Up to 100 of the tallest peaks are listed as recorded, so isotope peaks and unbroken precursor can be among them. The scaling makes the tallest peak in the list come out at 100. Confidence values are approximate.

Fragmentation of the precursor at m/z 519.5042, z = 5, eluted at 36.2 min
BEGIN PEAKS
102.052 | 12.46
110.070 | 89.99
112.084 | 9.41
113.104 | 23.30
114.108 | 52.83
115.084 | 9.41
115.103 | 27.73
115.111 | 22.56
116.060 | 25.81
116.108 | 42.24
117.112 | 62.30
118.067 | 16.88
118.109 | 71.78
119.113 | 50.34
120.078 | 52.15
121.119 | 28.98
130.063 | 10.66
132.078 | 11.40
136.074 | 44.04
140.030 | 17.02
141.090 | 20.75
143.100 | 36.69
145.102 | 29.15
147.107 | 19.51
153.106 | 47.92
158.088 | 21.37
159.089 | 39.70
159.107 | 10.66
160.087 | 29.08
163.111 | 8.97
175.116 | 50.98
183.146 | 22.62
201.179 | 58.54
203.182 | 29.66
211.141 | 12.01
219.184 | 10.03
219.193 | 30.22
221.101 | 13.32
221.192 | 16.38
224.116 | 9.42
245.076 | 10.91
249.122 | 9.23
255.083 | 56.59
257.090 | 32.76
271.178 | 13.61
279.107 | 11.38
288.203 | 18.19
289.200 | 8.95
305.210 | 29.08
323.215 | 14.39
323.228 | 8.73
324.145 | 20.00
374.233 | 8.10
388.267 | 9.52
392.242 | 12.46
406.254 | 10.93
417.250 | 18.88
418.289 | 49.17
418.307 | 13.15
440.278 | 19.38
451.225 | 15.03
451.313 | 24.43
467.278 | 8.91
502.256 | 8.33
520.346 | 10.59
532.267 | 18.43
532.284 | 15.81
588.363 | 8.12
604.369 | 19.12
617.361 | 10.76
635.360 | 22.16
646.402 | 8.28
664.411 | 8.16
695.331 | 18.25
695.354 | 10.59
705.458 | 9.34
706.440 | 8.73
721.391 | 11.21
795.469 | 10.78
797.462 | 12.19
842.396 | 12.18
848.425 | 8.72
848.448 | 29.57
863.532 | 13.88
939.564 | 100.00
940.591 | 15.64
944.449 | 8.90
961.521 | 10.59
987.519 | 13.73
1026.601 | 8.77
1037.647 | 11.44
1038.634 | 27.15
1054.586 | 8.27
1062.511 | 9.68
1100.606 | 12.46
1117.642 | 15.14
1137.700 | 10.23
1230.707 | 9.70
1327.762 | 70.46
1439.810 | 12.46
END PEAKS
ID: [iTRAQ8plex]-SK[iTRAQ8plex]DVVEPLLRPQWYVR (prob. 99%)
PTMs: an iTRAQ 8-plex tag on the N-terminus and an iTRAQ 8-plex tag on K2
Chemical formula: C106[13C]14H193N31[15N]2O30
Calculated mass: 2592.5002 Da
Backbone bonds with an ion: 9 of 15
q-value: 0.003
From protein: Valine--tRNA ligase (Vars1, Q9Z1Q9)
Taxon: Mus musculus
Residues the ladder does not order: K2-D3, L9-R10, P11-V15
Fragment matches:
- reporter, 113.104
- reporter, 114.108
- reporter, 115.103
- reporter, 115.111
- reporter, 116.108
- reporter, 117.112
- reporter, 118.109
- reporter, 119.113
- reporter, 121.119
- imm(Y), 136.074
- imm(W), 159.089
- y1, 175.116
- intact tag, 305.210
- b1, 392.242
- y6, 848.448
- b3, 939.564
- y7-NH3, 987.519
- b4, 1038.634
- y8-NH3, 1100.606
- y8, 1117.642
- b5, 1137.700
- y9, 1230.707
- y10, 1327.762

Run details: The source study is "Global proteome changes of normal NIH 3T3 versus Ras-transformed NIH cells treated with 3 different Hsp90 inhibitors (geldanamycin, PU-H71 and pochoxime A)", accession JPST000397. Sample source (organism): Mus musculus. Recorded for this sample: material: cultured fibroblast cells; time: 24 h treatment; medium: DMEM with 10% fetal bovine serum; mixed in run: normal NIH-3T3 and Ras-transformed NIH-3T3 cells treated with vehicle (DMSO), geldanamycin, PU-H71 or pochoxime A. Protease: trypsin. Measured on TripleTOF 5600.